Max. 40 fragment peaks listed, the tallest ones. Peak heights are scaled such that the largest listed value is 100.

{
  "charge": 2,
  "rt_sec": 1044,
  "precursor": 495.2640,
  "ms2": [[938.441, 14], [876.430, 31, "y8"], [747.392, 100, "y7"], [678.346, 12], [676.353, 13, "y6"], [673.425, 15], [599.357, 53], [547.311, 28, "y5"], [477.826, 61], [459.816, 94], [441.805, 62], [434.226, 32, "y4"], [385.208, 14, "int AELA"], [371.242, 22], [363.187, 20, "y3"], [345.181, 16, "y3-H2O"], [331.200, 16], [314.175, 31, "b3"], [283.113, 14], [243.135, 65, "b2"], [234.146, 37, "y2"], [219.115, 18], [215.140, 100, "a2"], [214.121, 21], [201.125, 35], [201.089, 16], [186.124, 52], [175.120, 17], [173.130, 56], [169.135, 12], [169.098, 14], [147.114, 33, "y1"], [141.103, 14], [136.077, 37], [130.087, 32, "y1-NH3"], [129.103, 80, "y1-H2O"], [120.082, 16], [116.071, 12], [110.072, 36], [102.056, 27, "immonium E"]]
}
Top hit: LEAELAESK
Certainty: almost certain
Could also be: nothing close
Modifications: none; Calculated monoisotopic mass: 988.5077 Da; Precursor mass error: +5.8 ppm; Matched intensity: 48%; Bonds covered: 8 of 8; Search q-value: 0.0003; Observed mass: 988.513 Da; Order not fixed by the main ion series: none

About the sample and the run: Taxon: Saccharomyces cerevisiae. The sample: material: mitochondria; genotype: fmp40 deletion; method: Orbitrap Exploris 480, DDA positive mode. Enzyme used for proteolysis: trypsin. MS/MS fragmentation: HCD.